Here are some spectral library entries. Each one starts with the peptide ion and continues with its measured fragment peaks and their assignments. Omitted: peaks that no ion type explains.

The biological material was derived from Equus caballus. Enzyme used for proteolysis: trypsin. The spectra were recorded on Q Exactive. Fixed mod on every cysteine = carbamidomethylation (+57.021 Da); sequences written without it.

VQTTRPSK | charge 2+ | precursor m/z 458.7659
211.108 25 b2-NH3
228.135 20 b2
331.198 11 y3
400.225 36 y7-H2O++
588.347 23 y5
689.398 100 y6
800.428 26 y7-NH3
817.454 23 y7
Confidence: 0.98

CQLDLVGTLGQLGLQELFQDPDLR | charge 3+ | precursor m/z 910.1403
101.071 23 immonium Q
120.081 16 immonium F
133.043 7 a1
143.118 9 int LG-CO
171.113 7 int LG
175.119 17 y1
186.088 12 int GQ
197.129 5 int TL-H2O
213.087 3 int DP
215.139 3 int TL
258.108 13 int QE
271.176 5 y2-NH3
272.070 3 b2-NH3
288.203 100 y2
289.097 22 b2
299.172 10 int LGQ
371.192 6 int LQE
402.181 7 b3
428.214 5 int GLQE
483.257 5 y4-NH3
500.283 81 y4
517.208 11 b4
615.310 13 y5
630.291 8 b5
729.359 7 b6
743.368 13 y6
869.417 8 b8-H2O
887.428 5 b8
890.437 24 y7
1003.522 11 y8
1132.563 12 y9
1243.595 8 y10-NH3
1260.621 12 y10
1430.731 14 y12
Confidence: 0.99